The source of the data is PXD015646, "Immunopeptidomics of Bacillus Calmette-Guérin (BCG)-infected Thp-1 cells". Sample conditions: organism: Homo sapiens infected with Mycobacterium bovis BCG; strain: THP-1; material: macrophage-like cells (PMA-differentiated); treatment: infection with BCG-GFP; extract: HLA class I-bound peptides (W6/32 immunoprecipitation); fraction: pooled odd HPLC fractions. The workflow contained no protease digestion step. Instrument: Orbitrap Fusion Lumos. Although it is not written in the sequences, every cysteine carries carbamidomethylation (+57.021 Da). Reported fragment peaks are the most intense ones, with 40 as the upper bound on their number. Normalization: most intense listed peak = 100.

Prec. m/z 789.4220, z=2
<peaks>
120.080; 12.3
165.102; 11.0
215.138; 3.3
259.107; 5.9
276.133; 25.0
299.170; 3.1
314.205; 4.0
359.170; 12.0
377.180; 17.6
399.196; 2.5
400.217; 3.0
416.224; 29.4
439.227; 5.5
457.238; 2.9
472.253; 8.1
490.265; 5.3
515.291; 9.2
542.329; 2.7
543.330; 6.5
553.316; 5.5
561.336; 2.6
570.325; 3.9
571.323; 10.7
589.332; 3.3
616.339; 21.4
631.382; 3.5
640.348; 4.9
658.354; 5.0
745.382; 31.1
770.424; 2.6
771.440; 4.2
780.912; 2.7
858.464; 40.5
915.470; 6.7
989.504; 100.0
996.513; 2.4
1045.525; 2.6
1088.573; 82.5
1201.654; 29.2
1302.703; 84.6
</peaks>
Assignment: FQTLVMLETVPRSG
How sure: 0.99
PTMs: none
Elemental formula: C70H116N18O21S
Matched intensity: 88%
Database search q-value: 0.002
Order taken from the database: F1-Q2, P11-G14
Fragment annotation: 120.08 imm. F, 215.14 TL internal, 259.11 b2-NH3, 276.13 b2, 314.21 TLV internal, 359.17 b3-H2O, 377.18 b3, 399.20 y4-NH3, 416.22 y4, 472.25 b4-H2O, 490.27 b4, 515.29 y5, 561.34 a5, 571.32 b5-H2O, 589.33 b5, 616.34 y6, 745.38 y7, 780.91 precursor-NH3^2, 858.46 y8, 989.50 y9, 1045.53 b9-H2O, 1088.57 y10, 1201.65 y11, 1302.70 y12